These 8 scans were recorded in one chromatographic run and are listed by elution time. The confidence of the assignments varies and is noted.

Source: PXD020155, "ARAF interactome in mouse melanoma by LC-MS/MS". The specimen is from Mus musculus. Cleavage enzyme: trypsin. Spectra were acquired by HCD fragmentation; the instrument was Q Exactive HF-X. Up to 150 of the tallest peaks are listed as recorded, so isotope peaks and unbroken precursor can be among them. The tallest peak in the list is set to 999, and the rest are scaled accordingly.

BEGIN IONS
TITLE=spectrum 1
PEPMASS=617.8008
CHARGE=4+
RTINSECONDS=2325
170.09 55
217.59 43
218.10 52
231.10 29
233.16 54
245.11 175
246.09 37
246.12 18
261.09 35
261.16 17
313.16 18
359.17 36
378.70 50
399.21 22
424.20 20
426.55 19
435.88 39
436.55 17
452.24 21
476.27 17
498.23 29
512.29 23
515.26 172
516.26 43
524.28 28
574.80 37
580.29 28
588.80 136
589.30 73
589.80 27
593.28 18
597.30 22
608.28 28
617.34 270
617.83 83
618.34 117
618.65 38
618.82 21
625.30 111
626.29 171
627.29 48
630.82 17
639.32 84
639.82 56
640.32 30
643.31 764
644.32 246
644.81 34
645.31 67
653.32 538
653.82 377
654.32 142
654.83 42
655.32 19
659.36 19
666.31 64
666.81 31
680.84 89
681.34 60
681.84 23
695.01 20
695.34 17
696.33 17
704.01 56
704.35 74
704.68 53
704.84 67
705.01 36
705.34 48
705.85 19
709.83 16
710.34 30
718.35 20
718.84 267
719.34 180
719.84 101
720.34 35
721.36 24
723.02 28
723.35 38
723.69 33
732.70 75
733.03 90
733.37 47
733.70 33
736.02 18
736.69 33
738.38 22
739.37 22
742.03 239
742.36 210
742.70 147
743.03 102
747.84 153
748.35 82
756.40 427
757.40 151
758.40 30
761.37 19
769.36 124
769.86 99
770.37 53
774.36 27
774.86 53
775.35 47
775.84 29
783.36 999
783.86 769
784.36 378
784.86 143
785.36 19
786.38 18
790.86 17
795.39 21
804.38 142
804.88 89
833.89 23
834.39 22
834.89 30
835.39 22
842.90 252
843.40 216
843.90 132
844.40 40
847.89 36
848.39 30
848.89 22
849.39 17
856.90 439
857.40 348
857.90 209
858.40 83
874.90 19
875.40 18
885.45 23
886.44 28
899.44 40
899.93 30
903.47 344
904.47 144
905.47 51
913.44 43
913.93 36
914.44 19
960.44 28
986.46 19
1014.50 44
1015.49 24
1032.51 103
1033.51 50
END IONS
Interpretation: EDKPKNM(+15.99)LYEELSSSHSDRGK selected as M+2
Estimated probability: 55%
Lower-ranked matches: other 45%
Observed mass: 2467.174 Da (M+2 peak)
Ions assigned: 786.38 y7, 666.31 y12^2+, 747.84 y13^2+, 804.38 y14^2+, 769.36 y7-NH3, 593.28 y11-NH3^2+, 666.81 y12^2+ 13C, 748.35 y13^2+ 13C, 770.37 y7-NH3 13C, 804.88 y14^2+ 13C

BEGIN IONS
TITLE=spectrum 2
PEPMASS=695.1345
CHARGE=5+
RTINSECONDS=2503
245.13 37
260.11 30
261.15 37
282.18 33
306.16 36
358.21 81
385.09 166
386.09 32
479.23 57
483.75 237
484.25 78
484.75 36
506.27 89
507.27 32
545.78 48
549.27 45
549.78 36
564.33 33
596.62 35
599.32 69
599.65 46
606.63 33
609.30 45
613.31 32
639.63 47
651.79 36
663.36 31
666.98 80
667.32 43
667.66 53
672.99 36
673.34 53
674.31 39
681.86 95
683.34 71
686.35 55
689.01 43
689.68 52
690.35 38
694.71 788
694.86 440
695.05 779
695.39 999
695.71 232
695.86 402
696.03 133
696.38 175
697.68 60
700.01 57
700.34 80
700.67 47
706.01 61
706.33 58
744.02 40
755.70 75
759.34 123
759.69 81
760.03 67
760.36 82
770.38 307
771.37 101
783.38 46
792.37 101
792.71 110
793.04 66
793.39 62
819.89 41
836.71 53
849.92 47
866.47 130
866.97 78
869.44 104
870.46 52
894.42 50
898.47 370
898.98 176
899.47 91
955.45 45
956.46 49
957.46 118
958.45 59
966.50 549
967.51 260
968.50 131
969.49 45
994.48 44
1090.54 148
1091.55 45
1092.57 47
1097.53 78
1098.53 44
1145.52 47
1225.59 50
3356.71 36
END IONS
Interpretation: VSLAS(+79.97)PNRGPPGAHGTAHQVTMQMPVSTSHPNK
Estimated probability: 65%
Lower-ranked matches: VS(+79.97)LASPNRGPPGAHGTAHQVTMQMPVSTSHPNK 15%; other 20%
Observed mass: 3470.636 Da
Ions assigned, taking the likeliest candidate: 261.15 y2, 358.21 y3, 683.34 y6, 770.38 y7, 869.44 y8, 966.50 y9, 483.75 y9^2+, 1097.53 y10, 549.27 y10^2+, 1225.59 y11, 613.31 y11^2+, 894.42 b18^2+, 596.62 b18^3+, 958.45 b19^2+, 706.01 b21^3+, 792.37 b23^3+, 282.18 b3-H2O, 609.30 int PVSTSH, 792.71 b23^3+ 13C, 793.04 b23^3+ 13C2, 967.51 y9 13C, 1098.53 y10 13C

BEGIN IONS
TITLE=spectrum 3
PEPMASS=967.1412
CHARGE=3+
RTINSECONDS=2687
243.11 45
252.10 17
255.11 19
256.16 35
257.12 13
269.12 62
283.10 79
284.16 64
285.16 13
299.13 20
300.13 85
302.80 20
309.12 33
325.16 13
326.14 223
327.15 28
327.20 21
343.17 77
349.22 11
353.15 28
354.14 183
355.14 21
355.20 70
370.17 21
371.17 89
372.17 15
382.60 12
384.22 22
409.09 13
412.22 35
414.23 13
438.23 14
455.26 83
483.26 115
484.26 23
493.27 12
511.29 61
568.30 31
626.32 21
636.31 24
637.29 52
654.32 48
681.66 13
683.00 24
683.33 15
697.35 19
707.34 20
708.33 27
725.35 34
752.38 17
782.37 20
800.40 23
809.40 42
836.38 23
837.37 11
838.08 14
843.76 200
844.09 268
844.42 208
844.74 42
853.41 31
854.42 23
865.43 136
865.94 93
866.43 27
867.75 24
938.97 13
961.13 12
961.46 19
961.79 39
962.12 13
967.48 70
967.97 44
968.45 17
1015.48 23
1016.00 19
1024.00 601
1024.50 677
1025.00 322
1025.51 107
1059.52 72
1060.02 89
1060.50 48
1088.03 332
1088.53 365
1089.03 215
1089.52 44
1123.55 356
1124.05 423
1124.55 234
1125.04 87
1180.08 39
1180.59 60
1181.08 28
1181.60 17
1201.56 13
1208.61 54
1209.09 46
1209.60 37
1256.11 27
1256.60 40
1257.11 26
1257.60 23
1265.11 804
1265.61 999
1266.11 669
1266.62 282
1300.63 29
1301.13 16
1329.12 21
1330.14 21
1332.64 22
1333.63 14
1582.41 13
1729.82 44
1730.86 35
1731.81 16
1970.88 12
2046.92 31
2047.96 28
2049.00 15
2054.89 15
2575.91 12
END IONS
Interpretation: GANGAP(+15.99)GIAGAP(+15.99)GFP(+15.99)GARGPSGPQGPSGPP(+15.99)GPK
Estimated probability: 70%
Lower-ranked matches: other 30%
Observed mass: 2898.402 Da
Ions assigned: 414.23 y4, 511.29 y5, 568.30 y6, 752.38 y8, 809.40 y9, 1332.64 y15, 1729.82 y19, 865.43 y19^2+, 938.97 y20^2+, 1024.00 y22^2+, 1059.52 y23^2+, 1088.03 y24^2+, 1123.55 y25^2+, 1180.08 y26^2+, 1208.61 y27^2+, 1265.11 y28^2+, 1300.63 y29^2+, 1329.12 y30^2+, 243.11 b3, 300.13 b4, 371.17 b5, 654.32 b8, 725.35 b9, 782.37 b10, 853.41 b11, 284.16 y3-NH3, 800.40 y18-NH3^2+, 1015.48 y22-NH3^2+, 1256.11 y28-H2O^2+, 283.10 b4-NH3, 353.15 b5-H2O, 354.14 b5-NH3, 636.31 b8-H2O, 637.29 b8-NH3, 707.34 b9-H2O, 708.33 b9-NH3, 836.38 b11-NH3, 343.17 a5, 626.32 a8, 961.13 p-H2O^3+, 299.13 int GAP(+15.99)G, 355.20 int AP(+15.99)GI, 370.17 int SGPQ, 412.22 int P(+15.99)GIAG, 483.26 int P(+15.99)GIAGA, 285.16 y3-NH3 13C, 355.14 b5-NH3 13C, 372.17 b5 13C, 484.26 int P(+15.99)GIAGA 13C, 865.94 y19^2+ 13C, 866.43 y19^2+ 13C2, 961.46 p-H2O^3+ 13C, 961.79 p-H2O^3+ 13C2, 962.12 p-H2O^3+ 13C3, 1024.50 y22^2+ 13C, 1025.00 y22^2+ 13C2, 1025.51 y22^2+ 13C3, 1060.02 y23^2+ 13C, 1088.53 y24^2+ 13C, 1089.03 y24^2+ 13C2, 1089.52 y24^2+ 13C3, 1124.05 y25^2+ 13C, 1124.55 y25^2+ 13C2, 1125.04 y25^2+ 13C3, 1256.60 y28-H2O^2+ 13C, 1257.11 y28-H2O^2+ 13C2, 1257.60 y28-H2O^2+ 13C3, 1265.61 y28^2+ 13C, 1266.11 y28^2+ 13C2, 1266.62 y28^2+ 13C3, 1301.13 y29^2+ 13C

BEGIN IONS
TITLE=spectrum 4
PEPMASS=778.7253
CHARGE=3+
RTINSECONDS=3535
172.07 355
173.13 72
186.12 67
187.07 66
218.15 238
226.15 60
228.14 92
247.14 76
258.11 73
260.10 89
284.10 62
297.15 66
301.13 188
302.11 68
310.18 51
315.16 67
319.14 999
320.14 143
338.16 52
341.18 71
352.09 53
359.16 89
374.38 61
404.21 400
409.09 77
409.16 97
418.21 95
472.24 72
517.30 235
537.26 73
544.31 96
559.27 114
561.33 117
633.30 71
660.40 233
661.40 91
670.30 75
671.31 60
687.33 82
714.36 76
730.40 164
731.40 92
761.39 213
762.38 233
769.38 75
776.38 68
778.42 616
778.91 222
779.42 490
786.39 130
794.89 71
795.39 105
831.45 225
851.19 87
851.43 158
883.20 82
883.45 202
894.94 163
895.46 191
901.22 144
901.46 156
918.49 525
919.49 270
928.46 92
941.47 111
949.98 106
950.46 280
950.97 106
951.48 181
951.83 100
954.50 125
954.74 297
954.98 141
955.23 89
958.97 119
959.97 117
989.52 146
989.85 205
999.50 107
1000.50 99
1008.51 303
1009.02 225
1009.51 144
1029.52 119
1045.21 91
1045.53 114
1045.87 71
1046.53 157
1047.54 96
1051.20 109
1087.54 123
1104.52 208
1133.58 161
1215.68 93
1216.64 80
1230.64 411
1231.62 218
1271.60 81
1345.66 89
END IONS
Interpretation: NGFVQSLKDDPSQSTNVLGEAK
Estimated probability: 75%
Lower-ranked matches: other 25%
Observed mass: 2333.154 Da
Ions assigned: 218.15 y2, 404.21 y4, 517.30 y5, 730.40 y7, 831.45 y8, 918.49 y9, 1046.53 y10, 1133.58 y11, 1230.64 y12, 1345.66 y13, 794.89 y15^2+, 851.43 y16^2+, 894.94 y17^2+, 958.97 y18^2+, 1008.51 y19^2+, 172.07 b2, 319.14 b3, 418.21 b4, 633.30 b6, 989.52 b9, 1104.52 b10, 901.46 y9-NH3, 1029.52 y10-NH3, 786.39 y15-NH3^2+, 949.98 y18-H2O^2+, 950.46 y18-NH3^2+, 999.50 y19-H2O^2+, 301.13 b3-H2O, 302.11 b3-NH3, 1271.60 b12-NH3, 228.14 int VQ, 247.14 int FV, 258.11 int GEA, 297.15 int VQS-H2O, 315.16 int VQS, 359.16 int KDD, 472.24 int LKDD, 320.14 b3 13C, 795.39 y15^2+ 13C, 919.49 y9 13C, 950.97 y18-NH3^2+ 13C, 1009.02 y19^2+ 13C, 1009.51 y19^2+ 13C2, 1047.54 y10 13C

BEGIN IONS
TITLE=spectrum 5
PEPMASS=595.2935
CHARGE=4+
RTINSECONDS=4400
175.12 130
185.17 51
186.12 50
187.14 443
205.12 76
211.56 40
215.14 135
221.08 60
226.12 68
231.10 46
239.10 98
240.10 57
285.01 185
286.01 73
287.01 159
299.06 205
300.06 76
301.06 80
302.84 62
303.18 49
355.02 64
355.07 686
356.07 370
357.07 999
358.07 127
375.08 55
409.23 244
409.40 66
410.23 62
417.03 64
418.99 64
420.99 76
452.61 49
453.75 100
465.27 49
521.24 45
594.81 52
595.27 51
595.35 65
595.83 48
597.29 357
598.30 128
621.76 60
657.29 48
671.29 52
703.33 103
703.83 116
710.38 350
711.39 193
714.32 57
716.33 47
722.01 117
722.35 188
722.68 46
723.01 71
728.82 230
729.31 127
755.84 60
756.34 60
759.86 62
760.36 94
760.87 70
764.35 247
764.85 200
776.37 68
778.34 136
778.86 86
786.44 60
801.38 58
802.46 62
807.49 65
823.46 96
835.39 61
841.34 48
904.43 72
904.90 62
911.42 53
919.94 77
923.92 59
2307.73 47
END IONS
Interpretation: TIIDKSSEMGIENVILGMPHR + a calcium ion in place of two protons (+37.947 Da) (site open)
Estimated probability: 40%
Lower-ranked matches: other 60%
Observed mass: 2377.145 Da
Ions assigned: 175.12 y1, 409.23 y3, 205.12 y3^2+, 597.29 y5, 710.38 y6, 823.46 y7, 722.01 y19^3+, 215.14 b2, 728.82 b13^2+, 778.34 b14^2+, 919.94 b17^2+, 187.14 a2, 410.23 y3 13C, 598.30 y5 13C, 722.35 y19^3+ 13C, 722.68 y19^3+ 13C2, 723.01 y19^3+ 13C3

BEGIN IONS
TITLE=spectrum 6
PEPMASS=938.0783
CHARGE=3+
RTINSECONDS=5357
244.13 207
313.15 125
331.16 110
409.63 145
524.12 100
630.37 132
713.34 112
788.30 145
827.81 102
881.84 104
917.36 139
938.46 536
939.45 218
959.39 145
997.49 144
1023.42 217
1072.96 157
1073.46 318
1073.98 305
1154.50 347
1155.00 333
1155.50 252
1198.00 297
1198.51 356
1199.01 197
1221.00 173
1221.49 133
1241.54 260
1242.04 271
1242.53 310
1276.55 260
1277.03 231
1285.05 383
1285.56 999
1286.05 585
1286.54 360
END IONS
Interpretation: SGVSSSYVEEMYFAWLENPQSVHK with a calcium ion in place of two protons (+37.947 Da); the site is not settled
Estimated probability: 40%
Lower-ranked matches: other 60%
Observed mass: 2811.213 Da
Ions assigned: 1023.42 y16^2+, 1072.96 y17^2+, 1154.50 y18^2+, 1198.00 y19^2+, 1241.54 y20^2+, 1285.05 y21^2+, 244.13 b3, 331.16 b4, 1276.55 y21-NH3^2+, 313.15 b4-H2O, 1073.46 y17^2+ 13C, 1155.00 y18^2+ 13C, 1155.50 y18^2+ 13C2, 1198.51 y19^2+ 13C, 1199.01 y19^2+ 13C2, 1242.04 y20^2+ 13C, 1285.56 y21^2+ 13C, 1286.05 y21^2+ 13C2

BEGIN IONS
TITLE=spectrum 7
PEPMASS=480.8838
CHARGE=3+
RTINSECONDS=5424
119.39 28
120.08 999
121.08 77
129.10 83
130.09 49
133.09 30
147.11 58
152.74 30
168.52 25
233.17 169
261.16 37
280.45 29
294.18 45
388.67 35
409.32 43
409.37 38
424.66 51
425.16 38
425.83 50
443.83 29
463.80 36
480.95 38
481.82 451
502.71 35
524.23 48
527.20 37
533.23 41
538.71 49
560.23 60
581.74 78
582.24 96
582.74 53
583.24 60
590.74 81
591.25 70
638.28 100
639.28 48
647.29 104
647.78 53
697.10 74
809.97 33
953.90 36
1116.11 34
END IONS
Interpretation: FLDTAFDLDAFK plus a calcium ion in place of two protons (+37.947 Da), site not determined
Estimated probability: 40%
Lower-ranked matches: other 60%
Observed mass: 1439.630 Da
Ions assigned: 147.11 y1, 294.18 y2, 533.23 y9^2+, 590.74 y10^2+, 647.29 y11^2+, 261.16 b2, 129.10 y1-H2O, 130.09 y1-NH3, 524.23 y9-H2O^2+, 581.74 y10-H2O^2+, 582.24 y10-NH3^2+, 638.28 y11-H2O^2+, 233.17 a2, 120.08 immonium F, 121.08 immonium F 13C, 582.74 y10-NH3^2+ 13C, 583.24 y10-NH3^2+ 13C2, 591.25 y10^2+ 13C

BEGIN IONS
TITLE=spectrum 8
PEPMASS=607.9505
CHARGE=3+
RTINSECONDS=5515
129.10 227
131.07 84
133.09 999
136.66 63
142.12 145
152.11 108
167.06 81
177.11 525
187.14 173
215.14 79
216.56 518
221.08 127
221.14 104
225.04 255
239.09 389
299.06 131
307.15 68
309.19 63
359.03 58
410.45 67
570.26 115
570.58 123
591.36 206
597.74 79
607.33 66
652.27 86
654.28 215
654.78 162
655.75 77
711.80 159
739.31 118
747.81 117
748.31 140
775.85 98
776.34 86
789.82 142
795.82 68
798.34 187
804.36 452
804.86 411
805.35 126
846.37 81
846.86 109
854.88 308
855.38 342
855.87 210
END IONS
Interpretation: no reliable match
Observed mass: 1820.830 Da